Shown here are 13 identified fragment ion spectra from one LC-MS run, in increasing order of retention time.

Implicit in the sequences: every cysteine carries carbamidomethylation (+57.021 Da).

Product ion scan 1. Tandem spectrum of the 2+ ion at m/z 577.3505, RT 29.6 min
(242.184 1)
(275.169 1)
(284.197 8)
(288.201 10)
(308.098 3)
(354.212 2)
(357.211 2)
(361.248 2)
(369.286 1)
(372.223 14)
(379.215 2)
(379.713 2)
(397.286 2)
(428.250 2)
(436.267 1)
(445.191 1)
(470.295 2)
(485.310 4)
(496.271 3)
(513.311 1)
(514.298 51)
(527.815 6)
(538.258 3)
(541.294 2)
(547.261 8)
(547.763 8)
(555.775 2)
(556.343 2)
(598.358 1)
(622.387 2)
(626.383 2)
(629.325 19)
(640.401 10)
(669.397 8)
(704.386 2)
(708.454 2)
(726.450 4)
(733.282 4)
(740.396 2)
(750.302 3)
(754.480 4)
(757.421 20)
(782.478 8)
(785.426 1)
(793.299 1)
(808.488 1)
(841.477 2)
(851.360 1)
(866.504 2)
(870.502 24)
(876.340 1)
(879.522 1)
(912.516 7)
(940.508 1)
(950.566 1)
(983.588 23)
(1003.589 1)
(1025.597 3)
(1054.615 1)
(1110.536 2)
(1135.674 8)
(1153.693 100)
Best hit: KLADGLALPAGK
Match confidence: 0.90
Mass error: -0.2 ppm
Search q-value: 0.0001
Source protein: Copper(I)-binding protein (CCNA_03617, A0A0H3CFF5)
Position in protein: 83-94
Neutral mass: 1152.686 Da
Annotated peaks: b2 242.18, y3 275.17, y4-H2O 354.21, y4 372.22, b4 428.25, y5 485.31, y11++ 513.31, y6 556.34, b6 598.36, b7 669.40, y8 726.45, a8 754.48, b8 782.48, y9 841.48, b9 879.52, y10 912.52, b10 950.57, y11 1025.60, prec 1153.69
Probable second peptide in the scan: VALLKDPEIR [z=2] - b3 284.20, y2 288.20, y4 514.30, y5 629.33, b6 640.40, y6 757.42, y7 870.50, y8 983.59

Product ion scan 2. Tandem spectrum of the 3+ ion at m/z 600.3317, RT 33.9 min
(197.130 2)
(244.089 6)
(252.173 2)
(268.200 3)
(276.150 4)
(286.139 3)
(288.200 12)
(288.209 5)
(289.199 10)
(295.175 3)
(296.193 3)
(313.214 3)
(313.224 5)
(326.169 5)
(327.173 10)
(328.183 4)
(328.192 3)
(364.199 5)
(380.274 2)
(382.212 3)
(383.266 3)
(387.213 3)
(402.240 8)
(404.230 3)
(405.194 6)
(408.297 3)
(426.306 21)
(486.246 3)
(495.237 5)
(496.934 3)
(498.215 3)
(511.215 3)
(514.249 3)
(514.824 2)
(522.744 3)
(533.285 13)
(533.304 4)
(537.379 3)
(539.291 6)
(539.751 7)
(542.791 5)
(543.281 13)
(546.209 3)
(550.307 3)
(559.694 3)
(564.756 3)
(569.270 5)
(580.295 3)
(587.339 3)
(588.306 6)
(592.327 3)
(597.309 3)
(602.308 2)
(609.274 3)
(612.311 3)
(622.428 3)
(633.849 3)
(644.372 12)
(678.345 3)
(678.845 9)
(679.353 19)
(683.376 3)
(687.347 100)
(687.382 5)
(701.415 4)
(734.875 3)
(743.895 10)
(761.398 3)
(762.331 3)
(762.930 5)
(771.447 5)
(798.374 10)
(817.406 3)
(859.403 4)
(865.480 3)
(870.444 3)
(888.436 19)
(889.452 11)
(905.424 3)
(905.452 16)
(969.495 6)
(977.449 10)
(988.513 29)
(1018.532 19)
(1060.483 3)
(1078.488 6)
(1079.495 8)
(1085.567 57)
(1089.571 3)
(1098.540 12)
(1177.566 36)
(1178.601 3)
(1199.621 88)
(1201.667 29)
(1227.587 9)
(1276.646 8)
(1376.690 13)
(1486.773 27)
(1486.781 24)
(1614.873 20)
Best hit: ALKLPVVTCHFKEEK
Match confidence: 0.99
Mass error: -4.4 ppm
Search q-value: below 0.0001
Source protein: UPF0246 protein CCNA_03496 (CCNA_03496, B8H5B6)
Position in protein: 181-195
Neutral mass: 1797.973 Da
Annotated peaks: y2 276.15, b3-NH3 296.19, b3 313.22, y3 405.19, b4-H2O 408.30, b4 426.31, int. VTCH 498.22, y4 533.29, y8++ 539.75, int. TCHF 546.21, b6 622.43, b11++ 633.85, y11-H2O++ 678.35, y11-NH3++ 678.85, y11++ 687.35, y12-H2O++ 734.88, y12++ 743.90, y6 817.41, y7 977.45, y8-H2O 1060.48, y8 1078.49, y8 isotope 1079.50, y9 1177.57, y10 1276.65, y12 1486.77, y13 1614.87

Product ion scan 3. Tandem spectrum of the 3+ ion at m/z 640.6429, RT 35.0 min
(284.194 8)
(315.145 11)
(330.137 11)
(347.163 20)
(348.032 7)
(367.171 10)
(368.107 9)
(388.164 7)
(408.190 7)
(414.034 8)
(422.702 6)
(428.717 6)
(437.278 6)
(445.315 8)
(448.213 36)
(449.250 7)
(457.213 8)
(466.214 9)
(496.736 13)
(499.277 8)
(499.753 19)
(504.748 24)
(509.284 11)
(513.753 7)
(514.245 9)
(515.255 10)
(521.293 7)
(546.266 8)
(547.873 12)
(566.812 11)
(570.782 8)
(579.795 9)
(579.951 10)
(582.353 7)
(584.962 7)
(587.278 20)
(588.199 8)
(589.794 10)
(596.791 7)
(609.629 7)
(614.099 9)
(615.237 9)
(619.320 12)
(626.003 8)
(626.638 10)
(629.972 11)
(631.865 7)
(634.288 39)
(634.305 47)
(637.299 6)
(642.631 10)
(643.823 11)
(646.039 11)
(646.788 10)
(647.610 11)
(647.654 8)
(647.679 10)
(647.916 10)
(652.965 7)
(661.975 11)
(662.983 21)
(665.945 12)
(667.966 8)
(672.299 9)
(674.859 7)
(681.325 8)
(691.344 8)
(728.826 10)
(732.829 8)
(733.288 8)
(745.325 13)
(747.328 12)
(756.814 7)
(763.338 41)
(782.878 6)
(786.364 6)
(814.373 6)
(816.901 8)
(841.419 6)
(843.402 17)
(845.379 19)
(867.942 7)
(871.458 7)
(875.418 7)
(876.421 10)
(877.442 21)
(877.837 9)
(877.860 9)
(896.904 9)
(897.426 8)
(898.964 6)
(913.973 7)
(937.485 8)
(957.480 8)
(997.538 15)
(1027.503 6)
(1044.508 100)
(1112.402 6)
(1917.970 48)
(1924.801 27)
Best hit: AKQHDYTSLIEWTGDR
Match confidence: 0.90
Mass error: -5.4 ppm
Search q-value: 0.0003
Source protein: General stress protein 17O (CCNA_00990, A0A0H3C729)
Position in protein: 2-17
Neutral mass: 1918.907 Da
Annotated peaks: y3-NH3 330.14, y3 347.16, b7++ 422.70, y4 448.21, b8-H2O++ 457.21, b8++ 466.21, b9-H2O++ 513.75, b9-NH3++ 514.25, b10-NH3++ 570.78, y5 634.29, b11++ 643.82, y6-H2O 745.33, y6 763.34, y7 876.42, b9-NH3 1027.50, b9 1044.51

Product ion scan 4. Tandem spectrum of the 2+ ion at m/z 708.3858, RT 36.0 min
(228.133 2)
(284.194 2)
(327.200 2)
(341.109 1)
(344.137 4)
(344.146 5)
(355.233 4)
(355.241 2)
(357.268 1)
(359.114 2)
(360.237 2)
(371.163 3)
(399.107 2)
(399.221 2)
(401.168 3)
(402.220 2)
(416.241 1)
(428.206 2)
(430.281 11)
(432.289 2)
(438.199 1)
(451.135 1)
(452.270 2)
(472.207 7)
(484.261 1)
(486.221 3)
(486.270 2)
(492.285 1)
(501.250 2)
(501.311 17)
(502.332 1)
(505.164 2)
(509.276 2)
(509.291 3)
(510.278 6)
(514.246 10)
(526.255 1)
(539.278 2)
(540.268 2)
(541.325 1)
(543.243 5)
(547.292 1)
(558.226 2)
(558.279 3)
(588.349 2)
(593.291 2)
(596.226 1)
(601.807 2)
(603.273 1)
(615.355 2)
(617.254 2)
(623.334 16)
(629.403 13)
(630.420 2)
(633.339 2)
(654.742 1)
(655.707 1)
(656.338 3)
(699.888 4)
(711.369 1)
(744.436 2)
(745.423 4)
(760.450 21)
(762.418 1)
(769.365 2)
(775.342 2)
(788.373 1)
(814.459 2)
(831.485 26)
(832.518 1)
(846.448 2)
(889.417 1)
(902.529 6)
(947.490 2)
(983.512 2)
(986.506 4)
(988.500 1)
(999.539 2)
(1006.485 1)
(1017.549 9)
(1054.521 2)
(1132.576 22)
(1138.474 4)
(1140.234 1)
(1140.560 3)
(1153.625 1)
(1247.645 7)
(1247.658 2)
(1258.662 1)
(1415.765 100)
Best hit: GIIDDAAMKAALAR
Match confidence: 0.99
Mass error: -2.2 ppm
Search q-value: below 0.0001
Source protein: 3-hydroxybutyryl-CoA dehydrogenase (CCNA_00752, A0A0H3C7Q1)
Position in protein: 58-71
Neutral mass: 1414.757 Da
Annotated peaks: b3 284.19, int. AALA 327.20, int. IDD 344.15, b4 399.22, y8++ 416.24, y4 430.28, y5 501.31, y10++ 509.28, b5 514.25, y11-NH3++ 558.28, y12++ 623.33, y6 629.40, prec-NH3++ 699.89, y7 760.45, b8-H2O 769.37, y8-NH3 814.46, y8 831.49, y9 902.53, b10 986.51, y10-H2O 999.54, y10 1017.55, y11 1132.58, prec 1415.77

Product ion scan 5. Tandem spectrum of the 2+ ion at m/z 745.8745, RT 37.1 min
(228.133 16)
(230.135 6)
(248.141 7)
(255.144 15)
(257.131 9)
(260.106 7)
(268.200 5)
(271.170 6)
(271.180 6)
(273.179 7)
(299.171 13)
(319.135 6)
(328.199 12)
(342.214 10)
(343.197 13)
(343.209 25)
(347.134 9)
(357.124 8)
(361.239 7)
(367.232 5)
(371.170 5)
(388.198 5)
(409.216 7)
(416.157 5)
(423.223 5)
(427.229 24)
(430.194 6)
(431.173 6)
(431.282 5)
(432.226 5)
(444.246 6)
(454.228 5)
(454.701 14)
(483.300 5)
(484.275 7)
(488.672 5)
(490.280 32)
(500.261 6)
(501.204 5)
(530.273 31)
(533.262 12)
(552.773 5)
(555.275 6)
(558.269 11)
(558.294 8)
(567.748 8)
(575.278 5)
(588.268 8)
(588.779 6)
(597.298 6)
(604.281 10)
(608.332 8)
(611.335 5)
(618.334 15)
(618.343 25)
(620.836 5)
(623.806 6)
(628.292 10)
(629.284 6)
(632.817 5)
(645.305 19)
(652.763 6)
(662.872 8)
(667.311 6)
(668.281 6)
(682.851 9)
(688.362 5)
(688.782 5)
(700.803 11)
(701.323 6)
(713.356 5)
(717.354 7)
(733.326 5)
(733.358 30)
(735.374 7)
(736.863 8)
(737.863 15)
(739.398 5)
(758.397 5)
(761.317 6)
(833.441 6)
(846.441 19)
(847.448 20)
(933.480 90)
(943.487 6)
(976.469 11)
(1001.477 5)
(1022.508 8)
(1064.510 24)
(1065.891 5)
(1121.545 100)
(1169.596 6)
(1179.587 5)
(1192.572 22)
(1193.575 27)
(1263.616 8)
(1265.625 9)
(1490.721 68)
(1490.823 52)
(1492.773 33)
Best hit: AGVAAGMSIDQFAPR
Match confidence: 0.99
Mass error: -0.2 ppm
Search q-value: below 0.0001
Source protein: Methylmalonyl-CoA mutase (CCNA_02459, A0A0H3C9U4)
Position in protein: 257-271
Neutral mass: 1489.734 Da
Annotated peaks: b3 228.13, y2-NH3 255.14, int. AGM 260.11, b4 299.17, y3 343.21, b6-H2O 409.22, b6 427.23, y4 490.28, a7 530.27, b7 558.27, y11-NH3++ 588.27, y5 618.33, y12-NH3++ 623.81, b8 645.31, y6 733.36, prec-H2O++ 736.86, b9 758.40, y7 846.44, y7 isotope 847.45, y8 933.48, b11 1001.48, y9 1064.51, y10 1121.55, y11 1192.57, y11 isotope 1193.58, y12 1263.62

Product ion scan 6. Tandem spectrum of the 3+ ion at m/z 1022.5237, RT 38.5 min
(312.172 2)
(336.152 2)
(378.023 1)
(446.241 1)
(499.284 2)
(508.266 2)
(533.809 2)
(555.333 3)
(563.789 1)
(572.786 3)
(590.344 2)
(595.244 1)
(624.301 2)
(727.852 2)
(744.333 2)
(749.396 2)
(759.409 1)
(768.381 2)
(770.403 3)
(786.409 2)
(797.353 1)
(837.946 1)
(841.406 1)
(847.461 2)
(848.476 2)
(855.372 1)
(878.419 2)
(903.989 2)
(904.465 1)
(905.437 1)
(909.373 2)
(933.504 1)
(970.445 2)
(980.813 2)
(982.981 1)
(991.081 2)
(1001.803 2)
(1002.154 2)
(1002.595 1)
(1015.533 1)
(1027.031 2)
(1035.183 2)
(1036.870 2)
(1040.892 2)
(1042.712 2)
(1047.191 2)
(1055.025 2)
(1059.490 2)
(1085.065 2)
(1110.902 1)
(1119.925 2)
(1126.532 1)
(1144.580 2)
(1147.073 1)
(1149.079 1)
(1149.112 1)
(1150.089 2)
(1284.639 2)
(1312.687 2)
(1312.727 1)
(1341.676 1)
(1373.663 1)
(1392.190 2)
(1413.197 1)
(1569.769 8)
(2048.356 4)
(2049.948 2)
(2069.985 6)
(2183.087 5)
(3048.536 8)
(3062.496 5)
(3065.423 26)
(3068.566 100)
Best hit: AGLKEGDVILSIDGQPVNDEGGGAFAIGTHK
Match confidence: 0.90
Mass error: +0.9 ppm
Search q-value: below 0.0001
Source protein: DegP/HtrA-family serine protease (CCNA_01341, A0A0H3C696)
Position in protein: 314-344
Neutral mass: 3064.549 Da
Annotated peaks: b5 499.28, y11++ 508.27, y5 555.33, y12-H2O++ 563.79, y12++ 572.79, b12-NH3++ 590.34, y15-H2O++ 727.85, b8 770.40, b17-H2O++ 837.95, b18++ 903.99, y20-H2O++ 982.98, y11 1015.53, y12 1144.58, b24++ 1147.07, b27++ 1312.69, y14 1373.66, y16 1569.77, y21 2069.99, y22 2183.09

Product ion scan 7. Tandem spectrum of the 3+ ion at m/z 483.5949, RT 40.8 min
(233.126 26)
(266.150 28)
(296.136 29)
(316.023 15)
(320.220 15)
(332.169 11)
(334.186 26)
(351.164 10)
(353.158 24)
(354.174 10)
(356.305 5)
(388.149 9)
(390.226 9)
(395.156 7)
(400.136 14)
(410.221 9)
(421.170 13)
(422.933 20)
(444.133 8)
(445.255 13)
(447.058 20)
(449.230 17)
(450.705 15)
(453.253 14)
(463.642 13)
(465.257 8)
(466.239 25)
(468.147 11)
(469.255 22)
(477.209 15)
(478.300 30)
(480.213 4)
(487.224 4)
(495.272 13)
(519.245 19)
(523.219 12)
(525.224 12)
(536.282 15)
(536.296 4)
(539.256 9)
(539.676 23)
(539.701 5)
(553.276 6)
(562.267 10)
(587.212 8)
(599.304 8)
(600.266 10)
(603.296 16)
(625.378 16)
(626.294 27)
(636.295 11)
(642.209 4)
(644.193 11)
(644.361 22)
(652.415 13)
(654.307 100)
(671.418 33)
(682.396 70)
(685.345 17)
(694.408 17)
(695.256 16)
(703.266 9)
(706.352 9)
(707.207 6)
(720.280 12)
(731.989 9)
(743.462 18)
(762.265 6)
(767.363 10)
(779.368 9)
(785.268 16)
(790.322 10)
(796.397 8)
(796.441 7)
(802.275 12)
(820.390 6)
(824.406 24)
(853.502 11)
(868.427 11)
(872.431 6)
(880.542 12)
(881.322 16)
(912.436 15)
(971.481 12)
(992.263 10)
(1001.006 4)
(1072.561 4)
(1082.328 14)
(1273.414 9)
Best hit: TGHIGMGLGFFIAK
Match confidence: 0.90
Mass error: -1.2 ppm
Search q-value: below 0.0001
Source protein: histidine kinase (CCNA_00248, A0A0H3C350)
Position in protein: 414-427
Neutral mass: 1447.763 Da
Annotated peaks: b3 296.14, b5 466.24, y4 478.30, y5 625.38, b7-H2O 636.30, b7 654.31, y6 682.40, b9 824.41, b10 971.48

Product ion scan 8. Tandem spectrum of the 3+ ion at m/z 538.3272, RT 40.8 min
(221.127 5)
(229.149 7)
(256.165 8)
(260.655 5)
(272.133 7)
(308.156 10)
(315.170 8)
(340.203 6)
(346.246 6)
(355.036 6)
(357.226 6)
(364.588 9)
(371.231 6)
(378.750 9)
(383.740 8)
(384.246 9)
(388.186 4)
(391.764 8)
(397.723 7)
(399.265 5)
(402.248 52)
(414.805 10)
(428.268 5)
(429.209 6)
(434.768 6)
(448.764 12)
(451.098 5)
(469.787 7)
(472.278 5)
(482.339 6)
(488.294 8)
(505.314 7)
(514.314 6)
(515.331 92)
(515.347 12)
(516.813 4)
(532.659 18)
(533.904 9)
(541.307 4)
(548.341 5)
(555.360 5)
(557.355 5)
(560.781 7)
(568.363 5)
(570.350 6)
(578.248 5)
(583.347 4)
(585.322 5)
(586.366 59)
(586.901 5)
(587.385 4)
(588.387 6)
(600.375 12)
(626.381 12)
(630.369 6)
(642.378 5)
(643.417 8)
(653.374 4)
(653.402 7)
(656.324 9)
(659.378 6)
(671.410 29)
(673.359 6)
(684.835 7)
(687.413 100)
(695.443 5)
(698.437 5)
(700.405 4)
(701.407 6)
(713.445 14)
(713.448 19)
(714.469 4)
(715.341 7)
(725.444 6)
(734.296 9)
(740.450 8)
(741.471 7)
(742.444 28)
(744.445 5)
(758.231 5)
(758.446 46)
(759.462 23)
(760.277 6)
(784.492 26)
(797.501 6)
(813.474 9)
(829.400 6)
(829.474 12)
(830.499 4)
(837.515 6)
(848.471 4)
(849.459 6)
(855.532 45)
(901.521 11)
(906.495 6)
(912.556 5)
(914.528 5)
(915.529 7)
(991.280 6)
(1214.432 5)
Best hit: KKETILAAATAILNR
Match confidence: 0.99
Mass error: -4.6 ppm
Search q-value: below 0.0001
Source protein: TetR-family transcriptional regulator (CCNA_03296, A0A0H3CCR9)
Position in protein: 20-34
Neutral mass: 1611.960 Da
Annotated peaks: int. LAA 256.17, y2-NH3 272.13, b6++ 357.23, b7-H2O++ 383.74, y3 402.25, b8++ 428.27, int. KETI 472.28, b10-H2O++ 505.31, b10++ 514.31, y4 515.33, prec-NH3+++ 532.66, b11-NH3++ 541.31, b5-NH3 583.35, y5 586.37, b5 600.38, y6 687.41, b6-H2O 695.44, b6 713.45, y7-H2O 740.45, y7 758.45, b7 784.49, y8 829.47, b8-H2O 837.52, b8 855.53

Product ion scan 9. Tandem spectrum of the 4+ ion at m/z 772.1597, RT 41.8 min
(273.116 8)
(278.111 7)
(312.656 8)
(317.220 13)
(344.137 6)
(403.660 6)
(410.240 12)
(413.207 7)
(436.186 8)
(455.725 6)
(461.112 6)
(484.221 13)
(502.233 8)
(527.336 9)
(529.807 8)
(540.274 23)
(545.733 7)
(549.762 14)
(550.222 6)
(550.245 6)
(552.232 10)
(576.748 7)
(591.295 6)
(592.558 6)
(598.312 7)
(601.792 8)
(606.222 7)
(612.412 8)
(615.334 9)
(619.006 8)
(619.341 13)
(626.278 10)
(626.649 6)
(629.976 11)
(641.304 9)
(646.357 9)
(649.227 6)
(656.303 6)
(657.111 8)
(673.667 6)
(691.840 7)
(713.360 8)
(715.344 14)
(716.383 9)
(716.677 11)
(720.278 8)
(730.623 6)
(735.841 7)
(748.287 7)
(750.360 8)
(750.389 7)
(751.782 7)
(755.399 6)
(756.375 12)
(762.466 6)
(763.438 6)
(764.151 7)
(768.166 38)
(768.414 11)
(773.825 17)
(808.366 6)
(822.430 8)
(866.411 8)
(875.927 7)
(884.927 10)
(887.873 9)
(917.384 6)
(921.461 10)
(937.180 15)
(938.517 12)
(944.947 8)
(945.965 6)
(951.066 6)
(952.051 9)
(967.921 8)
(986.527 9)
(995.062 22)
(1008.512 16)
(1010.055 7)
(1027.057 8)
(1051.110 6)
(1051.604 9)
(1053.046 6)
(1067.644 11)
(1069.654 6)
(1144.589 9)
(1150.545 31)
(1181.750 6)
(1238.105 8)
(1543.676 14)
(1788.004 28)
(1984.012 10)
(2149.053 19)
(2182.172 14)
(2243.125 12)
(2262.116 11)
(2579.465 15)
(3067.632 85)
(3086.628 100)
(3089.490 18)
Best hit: EFDDNKVHLSLTANPSHLEIVNPVVIGK
Match confidence: 0.90
Mass error: -4.8 ppm
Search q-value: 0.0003
Source protein: 2-oxoglutarate dehydrogenase E1 component (sucA, A0A0H3C4B5)
Position in protein: 342-369
Neutral mass: 3084.610 Da
Annotated peaks: y3 317.22, b8-H2O++ 484.22, b9++ 549.76, y6 612.41, b11-NH3++ 641.30, b18+++ 673.67, b12-NH3++ 691.84, b19+++ 716.68, b16-H2O++ 875.93, b16++ 884.93, y26+++ 937.18, b17-NH3++ 944.95, y20++ 1051.11, y20++ isotope 1051.60, y10 1067.64, y17 1788.00, b20-H2O 2243.13, y24 2579.47

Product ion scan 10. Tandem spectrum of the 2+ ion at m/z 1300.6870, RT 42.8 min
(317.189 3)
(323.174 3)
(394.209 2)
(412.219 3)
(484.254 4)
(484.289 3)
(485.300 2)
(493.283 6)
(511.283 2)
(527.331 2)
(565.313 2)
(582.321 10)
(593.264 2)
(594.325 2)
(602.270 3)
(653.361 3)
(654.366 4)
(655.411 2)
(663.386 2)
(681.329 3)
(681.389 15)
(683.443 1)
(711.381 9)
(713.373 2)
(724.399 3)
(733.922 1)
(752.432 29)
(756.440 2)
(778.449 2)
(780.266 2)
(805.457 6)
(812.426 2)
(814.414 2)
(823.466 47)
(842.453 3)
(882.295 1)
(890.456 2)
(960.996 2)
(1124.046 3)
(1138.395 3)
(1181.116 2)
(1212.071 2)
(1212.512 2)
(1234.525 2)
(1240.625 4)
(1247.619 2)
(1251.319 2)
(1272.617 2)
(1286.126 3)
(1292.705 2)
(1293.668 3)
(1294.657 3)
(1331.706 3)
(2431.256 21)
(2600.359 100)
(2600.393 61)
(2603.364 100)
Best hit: VAPATAAVAAPPAWIMAQATPEPAAAR
Match confidence: 0.90
Mass error: +0.5 ppm
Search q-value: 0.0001
Source protein: DNA 3'-5' helicase (addA, A0A0H3CCR6)
Position in protein: 932-958
Neutral mass: 2599.359 Da
Annotated peaks: y3 317.19, int. PATAA 412.22, b6-H2O 493.28, b6 511.28, int. PPAWI 565.31, b7 582.32, b8-H2O 663.39, b8 681.39, y7 711.38, b9 752.43, b10-H2O 805.46, y8 812.43, b10 823.47, prec 2600.36

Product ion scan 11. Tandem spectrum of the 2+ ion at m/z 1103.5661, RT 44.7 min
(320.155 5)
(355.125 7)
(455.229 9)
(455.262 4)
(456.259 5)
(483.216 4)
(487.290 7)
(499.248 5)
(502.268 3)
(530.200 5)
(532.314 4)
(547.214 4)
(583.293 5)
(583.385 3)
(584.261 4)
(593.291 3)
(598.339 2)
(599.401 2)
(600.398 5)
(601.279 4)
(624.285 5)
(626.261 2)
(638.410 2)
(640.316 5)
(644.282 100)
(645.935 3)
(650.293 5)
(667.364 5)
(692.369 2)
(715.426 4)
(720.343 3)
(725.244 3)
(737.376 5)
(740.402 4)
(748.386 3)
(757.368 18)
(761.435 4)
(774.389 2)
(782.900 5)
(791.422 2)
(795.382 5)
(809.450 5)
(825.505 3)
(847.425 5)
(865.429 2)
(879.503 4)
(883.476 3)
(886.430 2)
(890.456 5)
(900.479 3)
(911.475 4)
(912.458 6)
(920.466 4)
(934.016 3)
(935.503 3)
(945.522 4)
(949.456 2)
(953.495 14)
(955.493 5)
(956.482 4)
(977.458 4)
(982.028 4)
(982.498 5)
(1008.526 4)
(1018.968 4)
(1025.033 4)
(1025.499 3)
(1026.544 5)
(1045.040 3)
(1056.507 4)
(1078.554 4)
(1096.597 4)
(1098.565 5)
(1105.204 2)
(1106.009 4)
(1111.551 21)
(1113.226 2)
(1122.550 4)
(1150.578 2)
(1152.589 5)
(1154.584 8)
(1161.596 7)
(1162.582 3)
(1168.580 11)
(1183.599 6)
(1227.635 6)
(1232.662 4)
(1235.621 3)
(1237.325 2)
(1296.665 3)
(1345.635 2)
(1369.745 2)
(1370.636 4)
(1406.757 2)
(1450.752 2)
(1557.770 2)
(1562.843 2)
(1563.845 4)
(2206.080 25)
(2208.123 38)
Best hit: YVGYVLSEALSAPVLPPDCR
Match confidence: 0.90
Mass error: +1.7 ppm
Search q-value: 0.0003
Source protein: NlpC/P60 family protein (CCNA_03031, A0A0H3CC60)
Position in protein: 83-102
Neutral mass: 2205.118 Da
Annotated peaks: b3 320.16, a4 455.23, b4 483.22, y4-NH3 530.20, y5-H2O 626.26, y5 644.28, y6 757.37, y8 953.50, b9 982.50, y10 1111.55, b12-H2O 1235.62, b15 1562.84, b15 isotope 1563.85

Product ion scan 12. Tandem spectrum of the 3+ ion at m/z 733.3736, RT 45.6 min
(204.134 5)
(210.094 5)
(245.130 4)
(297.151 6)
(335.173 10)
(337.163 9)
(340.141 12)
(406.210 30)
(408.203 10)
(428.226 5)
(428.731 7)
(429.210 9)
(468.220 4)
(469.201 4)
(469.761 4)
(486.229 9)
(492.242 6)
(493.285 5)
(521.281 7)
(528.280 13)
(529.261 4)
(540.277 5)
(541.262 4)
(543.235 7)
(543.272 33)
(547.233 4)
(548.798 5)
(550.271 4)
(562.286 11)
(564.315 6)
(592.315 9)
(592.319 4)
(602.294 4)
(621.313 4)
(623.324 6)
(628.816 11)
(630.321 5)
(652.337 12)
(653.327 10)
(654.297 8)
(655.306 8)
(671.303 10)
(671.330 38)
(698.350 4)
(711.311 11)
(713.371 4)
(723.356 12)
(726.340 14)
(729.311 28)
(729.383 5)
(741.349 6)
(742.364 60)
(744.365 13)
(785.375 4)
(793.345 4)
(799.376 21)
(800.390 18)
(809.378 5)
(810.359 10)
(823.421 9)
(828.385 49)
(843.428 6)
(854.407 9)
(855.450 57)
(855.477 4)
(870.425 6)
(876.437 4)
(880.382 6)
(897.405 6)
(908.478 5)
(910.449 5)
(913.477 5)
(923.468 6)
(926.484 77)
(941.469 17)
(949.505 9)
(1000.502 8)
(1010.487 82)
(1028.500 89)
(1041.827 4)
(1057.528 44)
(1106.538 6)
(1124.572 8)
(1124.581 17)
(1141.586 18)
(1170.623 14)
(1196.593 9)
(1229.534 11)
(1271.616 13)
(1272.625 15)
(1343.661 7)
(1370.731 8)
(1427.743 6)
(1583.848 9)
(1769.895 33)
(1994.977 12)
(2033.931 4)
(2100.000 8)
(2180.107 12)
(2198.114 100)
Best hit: ADNKGEGGVLSLMALAQHAMGK
Match confidence: 0.99
Mass error: +0.3 ppm
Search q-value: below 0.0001
Source protein: Probable potassium transport system protein Kup (kup, B8GXM1)
Position in protein: 106-127
Neutral mass: 2197.099 Da
Annotated peaks: y2 204.13, int. LM 245.13, y3 335.17, int. AQH 337.16, int. HAM 340.14, y4 406.21, y8++ 428.23, b4 429.21, b5-H2O 468.22, b5-NH3 469.20, b5 486.23, y10++ 529.26, y5 543.27, b12-H2O++ 562.29, y6 671.33, b8-H2O 711.31, b8 729.31, y7 742.36, a9 800.39, b9 828.39, y8 855.45, y18-H2O++ 876.44, a10 913.48, b10-H2O 923.47, y9 926.48, b10 941.47, y19++ 949.51, a11 1000.50, b11-H2O 1010.49, b11 1028.50, y10 1057.53, b12-NH3 1124.57, b12 1141.59, y11 1170.62, b13 1272.63, b14 1343.66, y13 1370.73, y16 1583.85, y18 1769.90, b20 1994.98, prec 2198.11

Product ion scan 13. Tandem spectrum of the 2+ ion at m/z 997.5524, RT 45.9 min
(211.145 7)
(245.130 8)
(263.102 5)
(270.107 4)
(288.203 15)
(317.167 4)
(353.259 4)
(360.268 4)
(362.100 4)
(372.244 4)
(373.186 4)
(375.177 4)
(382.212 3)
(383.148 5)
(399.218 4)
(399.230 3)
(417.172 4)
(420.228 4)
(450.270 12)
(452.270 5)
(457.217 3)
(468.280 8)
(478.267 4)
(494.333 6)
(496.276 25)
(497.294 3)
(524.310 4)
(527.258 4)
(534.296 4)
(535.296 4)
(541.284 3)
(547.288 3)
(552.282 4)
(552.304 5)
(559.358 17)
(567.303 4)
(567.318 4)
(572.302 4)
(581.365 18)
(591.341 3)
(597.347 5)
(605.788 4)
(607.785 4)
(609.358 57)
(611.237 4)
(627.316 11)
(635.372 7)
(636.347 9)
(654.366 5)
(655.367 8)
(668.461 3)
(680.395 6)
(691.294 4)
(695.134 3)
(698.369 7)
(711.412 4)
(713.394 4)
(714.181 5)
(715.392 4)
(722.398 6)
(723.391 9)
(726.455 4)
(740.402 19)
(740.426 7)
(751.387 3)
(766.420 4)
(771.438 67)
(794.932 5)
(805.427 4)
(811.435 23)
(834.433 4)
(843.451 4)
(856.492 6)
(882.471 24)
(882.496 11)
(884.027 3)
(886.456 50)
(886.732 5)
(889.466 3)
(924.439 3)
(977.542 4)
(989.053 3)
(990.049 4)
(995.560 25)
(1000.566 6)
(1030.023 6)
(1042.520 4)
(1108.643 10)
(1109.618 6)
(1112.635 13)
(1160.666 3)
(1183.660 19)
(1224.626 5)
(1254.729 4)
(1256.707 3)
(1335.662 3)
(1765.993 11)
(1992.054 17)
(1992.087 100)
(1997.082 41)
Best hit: DLGPIIMAALIDPDGTLLR
Match confidence: 0.99
Mass error: -0.8 ppm
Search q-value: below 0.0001
Source protein: Bleomycin resistance protein (CCNA_02873, A0A0H3CA71)
Position in protein: 96-114
Neutral mass: 1993.090 Da
Annotated peaks: int. PI 211.15, int. IM 245.13, int. PDG 270.11, y2 288.20, a5 468.28, b5-H2O 478.27, b5 496.28, y5 559.36, a6 581.37, b6-H2O 591.34, int. PIIMAA 597.35, b6 609.36, b7-H2O 722.40, b7 740.40, y7 771.44, b8 811.44, b9 882.47, y8 886.46, b10-H2O 977.54, prec-NH3++ 989.05, b10 995.56, b11 1108.64, y10 1112.64, y11 1183.66, y17 1765.99

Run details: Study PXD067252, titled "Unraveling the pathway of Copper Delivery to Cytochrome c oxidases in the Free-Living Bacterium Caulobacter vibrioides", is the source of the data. Sample origin: Caulobacter vibrioides NA1000. Sample conditions: strain: NA1000; material: whole cells. The protein sample was treated with trypsin for digestion. MS/MS acquired on timsTOF Pro.